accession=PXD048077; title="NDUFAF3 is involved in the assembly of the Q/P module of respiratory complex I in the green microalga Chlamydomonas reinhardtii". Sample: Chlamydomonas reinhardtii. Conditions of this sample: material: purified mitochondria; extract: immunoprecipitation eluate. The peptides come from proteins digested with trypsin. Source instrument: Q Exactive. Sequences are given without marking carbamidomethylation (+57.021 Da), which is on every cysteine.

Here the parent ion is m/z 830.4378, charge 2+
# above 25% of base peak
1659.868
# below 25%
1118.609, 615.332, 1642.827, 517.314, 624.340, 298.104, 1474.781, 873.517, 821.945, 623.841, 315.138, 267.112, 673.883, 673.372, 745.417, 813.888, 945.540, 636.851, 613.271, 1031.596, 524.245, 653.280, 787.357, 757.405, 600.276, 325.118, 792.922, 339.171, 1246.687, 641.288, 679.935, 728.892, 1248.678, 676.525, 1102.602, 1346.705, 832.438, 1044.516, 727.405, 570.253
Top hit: GQEVQSSAKEVTQLR (prob. 0.99)
PTMs: none | Elemental formula: C68H118N22O26 | Calculated mass: 1658.8588 Da | Precursor error: +1.4 ppm | Explained intensity: 75% | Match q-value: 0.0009 | Protein's organism: Homo sapiens | Neutral mass: 1658.861 Da
Peak identities: y4 (517.31), y6 +EV (745.42), y7 +K (873.52), y9 +SA (1031.60), y10 +S (1118.61), y11 +Q (1246.69), y11++ (623.84), y12++ +V (673.37), y13 +E (1474.78), b8 (787.36), b10 +KE (1044.52), y6-H2O (727.41), y11-NH3++ (615.33), y13-H2O++ (728.89), y14-H2O++ (792.92), b3-NH3 (298.10), b5-H2O (524.25), prec (1659.87)